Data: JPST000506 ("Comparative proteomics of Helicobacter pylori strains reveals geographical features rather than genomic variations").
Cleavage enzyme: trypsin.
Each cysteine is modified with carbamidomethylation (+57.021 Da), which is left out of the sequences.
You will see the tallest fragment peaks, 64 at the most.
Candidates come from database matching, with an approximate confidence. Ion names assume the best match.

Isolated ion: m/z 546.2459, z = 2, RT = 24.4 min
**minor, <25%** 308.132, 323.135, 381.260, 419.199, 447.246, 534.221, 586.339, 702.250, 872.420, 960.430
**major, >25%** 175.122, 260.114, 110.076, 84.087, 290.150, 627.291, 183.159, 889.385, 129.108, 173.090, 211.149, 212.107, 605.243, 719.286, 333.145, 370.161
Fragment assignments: {"175.122": "y1 +R", "290.150": "y2 +D", "534.221": "y4 +DE", "605.243": "y5 +A", "719.286": "y6 +N", "889.385": "y8 +GL", "960.430": "y9 +A", "702.250": "y6-17"}
Peptide candidates:
1) MAGLNADEDR (prob. 99%)
PTMs: none
Matched intensity: 33%
Bonds covered: 7 of 9
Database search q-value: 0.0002
Protein match: Cell division protein FtsA (ftsA, O25629)
Organism: Helicobacter pylori
Residues the ladder does not order: G3-L4, D7-E8